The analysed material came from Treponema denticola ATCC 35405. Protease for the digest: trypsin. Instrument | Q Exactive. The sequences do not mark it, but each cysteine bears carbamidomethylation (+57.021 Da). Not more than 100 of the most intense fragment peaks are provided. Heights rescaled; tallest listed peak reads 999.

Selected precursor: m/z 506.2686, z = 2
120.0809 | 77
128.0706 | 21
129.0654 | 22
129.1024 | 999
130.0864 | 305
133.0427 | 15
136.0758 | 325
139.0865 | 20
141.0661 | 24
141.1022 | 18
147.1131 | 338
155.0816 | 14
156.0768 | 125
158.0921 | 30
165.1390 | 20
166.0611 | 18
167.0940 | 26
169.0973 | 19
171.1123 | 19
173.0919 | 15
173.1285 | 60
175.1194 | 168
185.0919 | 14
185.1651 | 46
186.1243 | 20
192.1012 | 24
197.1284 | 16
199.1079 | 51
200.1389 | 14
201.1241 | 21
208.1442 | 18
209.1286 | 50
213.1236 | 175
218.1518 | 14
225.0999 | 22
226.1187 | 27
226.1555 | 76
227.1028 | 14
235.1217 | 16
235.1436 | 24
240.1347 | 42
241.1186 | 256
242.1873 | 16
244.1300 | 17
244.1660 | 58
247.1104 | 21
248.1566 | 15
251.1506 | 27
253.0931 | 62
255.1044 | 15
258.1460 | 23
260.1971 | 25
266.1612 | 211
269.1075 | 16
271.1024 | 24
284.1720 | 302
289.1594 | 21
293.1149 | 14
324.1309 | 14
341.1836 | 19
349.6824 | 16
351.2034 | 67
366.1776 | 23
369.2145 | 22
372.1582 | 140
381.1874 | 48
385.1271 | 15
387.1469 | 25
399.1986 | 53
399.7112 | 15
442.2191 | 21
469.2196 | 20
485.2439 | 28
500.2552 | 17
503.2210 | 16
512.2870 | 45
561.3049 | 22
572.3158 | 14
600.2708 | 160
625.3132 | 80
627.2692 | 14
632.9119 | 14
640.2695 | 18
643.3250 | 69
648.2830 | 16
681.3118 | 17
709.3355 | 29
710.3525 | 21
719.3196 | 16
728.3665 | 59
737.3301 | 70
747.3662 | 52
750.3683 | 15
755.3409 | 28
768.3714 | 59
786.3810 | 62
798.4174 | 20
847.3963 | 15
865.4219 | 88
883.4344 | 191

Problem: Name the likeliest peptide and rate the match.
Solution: {"KPE(me)MLDHK": "90%"}

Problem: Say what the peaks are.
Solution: 129.10 = y1-H2O, 147.11 = y1, 130.09 = y1-NH3, 284.17 = y2, 266.16 = y2-H2O, 883.43 = y7, 600.27 = int(PE(me)MLD), 372.16 = int(PE(me)M), 865.42 = b7, 625.31 = y5-H2O, 226.16 = b2, 737.33 = int(PE(me)MLDH), 643.33 = y5, 351.20 = b3-H2O, 786.38 = y6, 728.37 = b6, 768.37 = y6-H2O, 399.20 = y3, 209.13 = b2-NH3, 381.19 = y3-H2O, 512.29 = y4, 485.24 = int(PE(me)ML), 366.18 = int(LDH), 369.21 = b3, 710.35 = b6-H2O, 442.22 = y7(2+), 208.14 = b2-H2O, 500.26 = b4, 503.22 = int(E(me)MLD)